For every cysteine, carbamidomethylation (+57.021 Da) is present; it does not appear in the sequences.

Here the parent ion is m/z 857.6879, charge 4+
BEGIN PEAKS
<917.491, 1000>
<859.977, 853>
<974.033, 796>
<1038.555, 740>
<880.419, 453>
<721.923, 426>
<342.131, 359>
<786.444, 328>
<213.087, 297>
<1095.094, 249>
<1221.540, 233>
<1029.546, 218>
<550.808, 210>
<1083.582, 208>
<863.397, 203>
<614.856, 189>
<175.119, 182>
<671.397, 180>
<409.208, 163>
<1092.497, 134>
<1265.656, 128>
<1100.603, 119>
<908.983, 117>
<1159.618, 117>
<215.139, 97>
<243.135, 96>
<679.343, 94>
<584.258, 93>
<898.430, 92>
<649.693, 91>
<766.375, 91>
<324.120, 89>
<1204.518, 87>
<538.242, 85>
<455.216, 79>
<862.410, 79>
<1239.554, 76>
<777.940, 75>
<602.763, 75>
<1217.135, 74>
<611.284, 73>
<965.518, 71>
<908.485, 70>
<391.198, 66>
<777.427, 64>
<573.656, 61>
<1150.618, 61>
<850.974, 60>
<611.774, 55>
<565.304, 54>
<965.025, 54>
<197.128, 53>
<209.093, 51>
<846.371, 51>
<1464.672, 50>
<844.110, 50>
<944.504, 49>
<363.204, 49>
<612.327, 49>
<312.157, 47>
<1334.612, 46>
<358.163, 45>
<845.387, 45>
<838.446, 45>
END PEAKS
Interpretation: [Formyl]-EPSLKNSNPDEIEIDFETLKPSTLRELER (medium, 70%); or EPS[Formyl]LKNSNPDEIEIDFETLKPSTLRELER (very low, 20%)
Organism: Homo sapiens; Precursor neutral mass: 3426.722 Da
Assignments for the first candidate:
175.12,y1
1100.60,y9
550.81,y9^2
614.86,y10^2
671.40,y11^2
721.92,y12^2
786.44,y13^2
859.98,y14^2
573.66,y14^3
917.49,y15^2
974.03,y16^2
649.69,y16^3
1038.56,y17^2
1095.09,y18^2
1159.62,y19^2
1217.14,y20^2
1265.66,y21^2
844.11,y21^3
1029.55,y26^3
342.13,b3
455.22,b4
898.43,b8
1239.55,b11
1083.58,y9-17
850.97,y14-18^2
908.49,y15-18^2
908.98,y15-17^2
965.03,y16-18^2
965.52,y16-17^2
1150.62,y19-18^2
324.12,b3-18
565.30,b5-18
679.34,b6-18
766.38,b7-18
880.42,b8-18
1092.50,b10-18
1221.54,b11-18
197.13,internal TL-18
213.09,internal PD
215.14,internal TL
243.14,internal EI
358.16,internal DEI
584.26,internal PDEIE

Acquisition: Species of origin: Homo sapiens. Proteins were subjected to digestion with trypsin. Acquired on Orbitrap Fusion Lumos with HCD.